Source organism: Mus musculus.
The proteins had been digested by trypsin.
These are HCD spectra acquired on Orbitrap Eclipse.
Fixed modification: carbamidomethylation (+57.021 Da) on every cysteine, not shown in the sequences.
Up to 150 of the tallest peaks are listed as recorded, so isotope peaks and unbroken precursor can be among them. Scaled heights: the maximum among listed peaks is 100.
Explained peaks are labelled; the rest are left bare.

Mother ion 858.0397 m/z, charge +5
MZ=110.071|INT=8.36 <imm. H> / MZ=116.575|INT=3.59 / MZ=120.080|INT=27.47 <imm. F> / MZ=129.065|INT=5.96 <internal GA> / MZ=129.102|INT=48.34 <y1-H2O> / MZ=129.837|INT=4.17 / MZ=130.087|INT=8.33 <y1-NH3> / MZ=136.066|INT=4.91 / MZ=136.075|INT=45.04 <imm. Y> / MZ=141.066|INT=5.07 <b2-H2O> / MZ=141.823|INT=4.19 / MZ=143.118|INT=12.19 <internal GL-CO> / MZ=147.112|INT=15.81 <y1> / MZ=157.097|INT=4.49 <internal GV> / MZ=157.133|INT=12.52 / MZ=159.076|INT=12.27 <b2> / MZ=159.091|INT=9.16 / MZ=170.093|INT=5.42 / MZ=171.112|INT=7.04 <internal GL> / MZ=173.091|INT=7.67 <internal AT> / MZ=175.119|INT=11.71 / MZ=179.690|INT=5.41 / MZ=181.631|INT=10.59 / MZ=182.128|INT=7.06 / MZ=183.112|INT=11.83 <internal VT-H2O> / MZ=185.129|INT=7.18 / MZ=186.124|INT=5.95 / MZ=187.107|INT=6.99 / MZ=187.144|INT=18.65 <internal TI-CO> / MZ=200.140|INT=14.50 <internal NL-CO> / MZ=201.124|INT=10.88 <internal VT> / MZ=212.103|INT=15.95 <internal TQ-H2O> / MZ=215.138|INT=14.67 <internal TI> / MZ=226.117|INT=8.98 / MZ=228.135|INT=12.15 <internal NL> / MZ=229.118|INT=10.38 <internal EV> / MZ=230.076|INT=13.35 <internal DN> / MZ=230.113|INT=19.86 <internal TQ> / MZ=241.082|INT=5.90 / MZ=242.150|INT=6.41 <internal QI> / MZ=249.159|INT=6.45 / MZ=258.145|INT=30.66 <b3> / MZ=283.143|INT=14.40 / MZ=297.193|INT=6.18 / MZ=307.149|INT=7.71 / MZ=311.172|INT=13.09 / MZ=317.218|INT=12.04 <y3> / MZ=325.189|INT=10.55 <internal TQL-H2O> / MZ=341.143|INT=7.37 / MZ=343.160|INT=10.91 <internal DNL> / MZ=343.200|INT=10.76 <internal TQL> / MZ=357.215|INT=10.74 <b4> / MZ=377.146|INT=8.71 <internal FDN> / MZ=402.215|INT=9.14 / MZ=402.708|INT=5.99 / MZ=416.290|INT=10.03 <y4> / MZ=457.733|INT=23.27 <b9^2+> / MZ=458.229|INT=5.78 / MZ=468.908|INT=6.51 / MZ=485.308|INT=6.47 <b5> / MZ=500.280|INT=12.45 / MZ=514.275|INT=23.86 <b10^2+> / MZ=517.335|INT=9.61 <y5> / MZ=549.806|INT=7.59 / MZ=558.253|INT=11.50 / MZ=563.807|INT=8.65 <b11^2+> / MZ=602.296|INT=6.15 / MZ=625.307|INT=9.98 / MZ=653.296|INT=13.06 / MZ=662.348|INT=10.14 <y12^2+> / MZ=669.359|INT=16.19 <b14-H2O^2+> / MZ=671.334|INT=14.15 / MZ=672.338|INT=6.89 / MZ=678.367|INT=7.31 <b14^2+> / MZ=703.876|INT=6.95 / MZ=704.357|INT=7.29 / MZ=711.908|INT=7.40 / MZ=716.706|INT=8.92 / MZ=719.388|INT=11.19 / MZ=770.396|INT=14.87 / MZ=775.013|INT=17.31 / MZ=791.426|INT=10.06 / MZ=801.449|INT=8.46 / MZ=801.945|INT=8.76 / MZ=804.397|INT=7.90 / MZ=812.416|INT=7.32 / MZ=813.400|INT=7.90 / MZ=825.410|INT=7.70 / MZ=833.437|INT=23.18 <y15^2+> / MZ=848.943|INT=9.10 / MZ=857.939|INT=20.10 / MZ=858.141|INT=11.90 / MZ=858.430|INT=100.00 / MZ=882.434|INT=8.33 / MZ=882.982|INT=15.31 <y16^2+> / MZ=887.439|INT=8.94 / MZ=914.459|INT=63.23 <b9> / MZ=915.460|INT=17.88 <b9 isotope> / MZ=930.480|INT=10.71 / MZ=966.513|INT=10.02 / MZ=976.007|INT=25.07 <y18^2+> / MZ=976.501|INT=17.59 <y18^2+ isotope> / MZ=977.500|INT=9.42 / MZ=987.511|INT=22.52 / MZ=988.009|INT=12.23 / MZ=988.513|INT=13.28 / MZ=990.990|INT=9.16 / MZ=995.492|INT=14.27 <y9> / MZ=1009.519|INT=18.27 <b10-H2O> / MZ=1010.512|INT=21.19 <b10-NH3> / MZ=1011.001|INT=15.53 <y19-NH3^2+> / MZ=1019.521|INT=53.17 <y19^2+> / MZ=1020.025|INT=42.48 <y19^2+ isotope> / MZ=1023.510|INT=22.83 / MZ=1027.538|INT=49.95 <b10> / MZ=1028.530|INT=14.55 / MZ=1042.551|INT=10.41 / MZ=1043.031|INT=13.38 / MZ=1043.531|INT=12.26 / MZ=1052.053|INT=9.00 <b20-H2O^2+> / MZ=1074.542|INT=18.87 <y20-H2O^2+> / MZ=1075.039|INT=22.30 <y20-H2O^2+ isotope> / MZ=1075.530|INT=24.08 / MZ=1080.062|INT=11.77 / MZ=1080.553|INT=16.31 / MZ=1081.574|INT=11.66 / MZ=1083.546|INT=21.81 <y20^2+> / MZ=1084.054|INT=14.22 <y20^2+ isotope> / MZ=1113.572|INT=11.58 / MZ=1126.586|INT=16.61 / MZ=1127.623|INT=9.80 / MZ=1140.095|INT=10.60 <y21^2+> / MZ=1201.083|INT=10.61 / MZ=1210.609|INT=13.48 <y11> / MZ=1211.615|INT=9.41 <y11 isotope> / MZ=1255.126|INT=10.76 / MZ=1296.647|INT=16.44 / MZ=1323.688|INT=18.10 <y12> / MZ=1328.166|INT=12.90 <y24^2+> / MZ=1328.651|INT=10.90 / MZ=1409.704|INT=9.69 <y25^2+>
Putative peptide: TGVVKEGDQIVGATIYFDNLQSGEVTQLLNTM[Oxidation]GHHTVGLK
Confidence: 99%
Formula: C187H301N51O62S
Calculated mass: 4285.1689 Da
Precursor mass error: -1.6 ppm
Share of listed intensity explained: 56%
Protein match: AHNAK nucleoprotein (Ahnak, E9Q616)
Location: 47-86
Protein's organism: Mus musculus
Observed mass: 4285.162 Da
Stretches of unproven order: T1-G2, E6-Q9, G12-T14, F17-N19, G23-E24, T26-L28, N30-T31, M32-H35, G38-L39